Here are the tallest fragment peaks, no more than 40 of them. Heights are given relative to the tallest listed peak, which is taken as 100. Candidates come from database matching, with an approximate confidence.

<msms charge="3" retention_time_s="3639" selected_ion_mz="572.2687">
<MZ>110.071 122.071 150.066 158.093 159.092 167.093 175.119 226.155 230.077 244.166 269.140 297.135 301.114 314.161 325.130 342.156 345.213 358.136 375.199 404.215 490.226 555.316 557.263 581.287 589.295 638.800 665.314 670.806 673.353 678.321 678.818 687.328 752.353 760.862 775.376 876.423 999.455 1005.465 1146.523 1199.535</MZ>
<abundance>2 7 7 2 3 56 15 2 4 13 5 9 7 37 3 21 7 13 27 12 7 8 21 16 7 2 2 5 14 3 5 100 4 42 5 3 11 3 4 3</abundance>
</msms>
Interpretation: H(cam)FPDRETWVDAER - 0.65 / (cam)-HFPDRETWVDAER - 0.20
Organism: Homo sapiens
Peak assignments, assuming the first: 175.12 is y1 | 375.20 is y3 | 490.23 is y4 | 589.30 is y5 | 775.38 is y6 | 876.42 is y7 | 1005.47 is y8 | 581.29 is y9^2 | 638.80 is y10^2 | 687.33 is y11^2 | 760.86 is y12^2 | 342.16 is b2 | 670.81 is b10^2 | 158.09 is y1-NH3 | 678.32 is y11-H2O^2 | 678.82 is y11-NH3^2 | 752.35 is y12-NH3^2 | 167.09 is a1 | 314.16 is a2 | 110.07 is immonium H | 159.09 is immonium W

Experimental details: The biological source of the sample is Homo sapiens. Recorded for this sample: material: intervertebral disc; extract: 4M guanidine hydrochloride extract, tryptic peptides; fraction: high pH reversed-phase fraction 2. Proteins were cut into peptides with trypsin. MS instrument: Orbitrap Fusion Lumos | fragmentation: HCD.